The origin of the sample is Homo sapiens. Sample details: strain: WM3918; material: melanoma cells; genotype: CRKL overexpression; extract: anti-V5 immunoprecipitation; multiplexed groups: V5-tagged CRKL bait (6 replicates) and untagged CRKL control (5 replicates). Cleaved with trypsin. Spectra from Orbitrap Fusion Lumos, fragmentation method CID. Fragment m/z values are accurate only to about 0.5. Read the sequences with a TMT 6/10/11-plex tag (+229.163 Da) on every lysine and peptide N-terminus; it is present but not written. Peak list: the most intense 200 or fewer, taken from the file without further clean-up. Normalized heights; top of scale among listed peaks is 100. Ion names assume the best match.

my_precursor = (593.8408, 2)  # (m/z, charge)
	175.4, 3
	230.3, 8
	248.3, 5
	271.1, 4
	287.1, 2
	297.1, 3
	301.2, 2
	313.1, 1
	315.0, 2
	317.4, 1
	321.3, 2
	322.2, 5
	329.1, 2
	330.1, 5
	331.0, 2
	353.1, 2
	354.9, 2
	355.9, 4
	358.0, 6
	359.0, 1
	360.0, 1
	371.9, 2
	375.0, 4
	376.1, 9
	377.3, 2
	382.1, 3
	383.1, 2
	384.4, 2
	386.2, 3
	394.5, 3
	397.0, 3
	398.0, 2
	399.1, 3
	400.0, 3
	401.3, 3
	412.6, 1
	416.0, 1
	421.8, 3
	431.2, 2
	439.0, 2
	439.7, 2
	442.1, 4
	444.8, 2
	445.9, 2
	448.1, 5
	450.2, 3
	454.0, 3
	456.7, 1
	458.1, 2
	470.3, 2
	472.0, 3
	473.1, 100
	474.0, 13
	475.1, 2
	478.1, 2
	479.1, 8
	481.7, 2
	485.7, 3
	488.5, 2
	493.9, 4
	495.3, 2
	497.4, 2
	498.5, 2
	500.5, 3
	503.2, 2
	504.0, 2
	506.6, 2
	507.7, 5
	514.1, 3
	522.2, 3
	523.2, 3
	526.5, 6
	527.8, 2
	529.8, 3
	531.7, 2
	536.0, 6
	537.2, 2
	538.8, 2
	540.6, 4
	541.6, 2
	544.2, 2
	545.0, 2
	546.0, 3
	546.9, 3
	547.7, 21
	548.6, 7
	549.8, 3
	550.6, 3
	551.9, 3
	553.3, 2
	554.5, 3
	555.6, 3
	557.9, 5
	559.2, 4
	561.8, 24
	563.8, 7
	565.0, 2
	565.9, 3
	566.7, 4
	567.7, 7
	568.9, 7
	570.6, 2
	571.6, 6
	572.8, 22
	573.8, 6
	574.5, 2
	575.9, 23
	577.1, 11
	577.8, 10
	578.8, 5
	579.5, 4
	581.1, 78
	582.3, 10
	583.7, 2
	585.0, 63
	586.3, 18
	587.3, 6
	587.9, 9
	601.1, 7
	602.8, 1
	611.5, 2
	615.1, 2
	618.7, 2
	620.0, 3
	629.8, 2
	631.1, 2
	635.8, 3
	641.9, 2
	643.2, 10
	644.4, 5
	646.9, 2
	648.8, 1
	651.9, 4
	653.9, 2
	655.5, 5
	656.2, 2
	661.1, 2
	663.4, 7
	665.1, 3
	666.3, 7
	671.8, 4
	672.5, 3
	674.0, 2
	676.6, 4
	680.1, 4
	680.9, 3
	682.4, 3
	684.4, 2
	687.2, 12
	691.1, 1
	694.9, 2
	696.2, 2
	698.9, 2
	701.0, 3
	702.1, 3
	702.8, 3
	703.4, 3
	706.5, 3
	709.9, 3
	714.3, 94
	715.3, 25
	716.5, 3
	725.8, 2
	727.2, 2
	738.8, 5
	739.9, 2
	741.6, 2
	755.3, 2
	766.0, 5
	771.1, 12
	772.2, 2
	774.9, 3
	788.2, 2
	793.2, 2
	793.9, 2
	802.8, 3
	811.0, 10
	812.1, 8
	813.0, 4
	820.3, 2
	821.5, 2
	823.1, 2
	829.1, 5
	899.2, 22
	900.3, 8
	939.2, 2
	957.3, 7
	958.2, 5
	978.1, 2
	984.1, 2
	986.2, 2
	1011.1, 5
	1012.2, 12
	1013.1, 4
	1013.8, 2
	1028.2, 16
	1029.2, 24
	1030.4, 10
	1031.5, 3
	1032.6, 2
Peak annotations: 544.2 y4, 714.3 y6, 473.1 b3, 586.3 b4, 643.2 b5, 771.1 b6, 899.2 b7, 1012.2 b8, 330.1 a2, 585.0 parent-H2O++, 474.0 b3 iso1, 587.3 b4 iso1, 715.3 y6 iso1, 772.2 b6 iso1, 1013.1 b8 iso1
Suggested sequence: GADIGQQIR, 99%
Modifications: only the fixed ones
Precursor error: +0.1 ppm
Share of listed intensity explained: 32%
Measured neutral mass: 1185.667 Da
Order taken from the database: G1-D3